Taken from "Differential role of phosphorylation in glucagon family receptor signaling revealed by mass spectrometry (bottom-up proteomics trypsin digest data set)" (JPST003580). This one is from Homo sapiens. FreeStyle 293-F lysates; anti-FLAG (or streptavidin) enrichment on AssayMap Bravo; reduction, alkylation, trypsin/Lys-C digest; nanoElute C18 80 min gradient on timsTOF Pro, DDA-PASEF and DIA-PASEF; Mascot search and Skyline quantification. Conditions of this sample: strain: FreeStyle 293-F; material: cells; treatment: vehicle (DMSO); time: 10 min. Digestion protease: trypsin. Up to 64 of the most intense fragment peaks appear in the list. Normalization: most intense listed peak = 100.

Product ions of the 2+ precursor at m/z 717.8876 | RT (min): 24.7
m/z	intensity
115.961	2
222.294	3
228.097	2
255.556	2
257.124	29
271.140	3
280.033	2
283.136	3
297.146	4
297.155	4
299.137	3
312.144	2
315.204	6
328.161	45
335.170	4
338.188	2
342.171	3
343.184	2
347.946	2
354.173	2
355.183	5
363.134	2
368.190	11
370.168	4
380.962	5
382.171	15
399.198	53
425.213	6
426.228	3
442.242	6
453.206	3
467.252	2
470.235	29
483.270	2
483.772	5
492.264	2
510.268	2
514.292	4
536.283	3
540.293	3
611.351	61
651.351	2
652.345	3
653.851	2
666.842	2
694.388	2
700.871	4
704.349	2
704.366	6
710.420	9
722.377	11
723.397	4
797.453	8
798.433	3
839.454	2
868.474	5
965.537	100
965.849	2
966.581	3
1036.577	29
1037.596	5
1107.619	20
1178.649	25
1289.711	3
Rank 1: (+57.02)-AQAAAPASVPAQAPK
How sure: 90%
Lower-ranked matches: nothing close
Formula: C62H103N19O20 | Error: -1.4 ppm | Bond coverage: 11 of 14 | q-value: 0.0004 | Source protein: Large ribosomal subunit protein eL29 (RPL29, P47914) | Position in protein: 135-149 | Organism: Homo sapiens | Measured neutral mass: 1433.761 Da | Stretches of unproven order: A11-Q12, A13-K15
Identified fragments: 965.537 y10, 611.351 y6, 399.198 b4, 328.161 b3, 1036.577 y11, 257.124 b2, 470.235 b5, 1178.649 y13, 1107.619 y12, 382.171 b4-NH3, 368.190 int PAQA, 710.420 y7, 797.453 y8, 442.242 a5, 315.204 y3, 868.474 y9, 514.292 y5, 297.155 int PAQ, 426.228 y4-NH3, 453.206 b5-NH3, 271.140 int QAA, 483.270 y10 2+, 653.851 y14 2+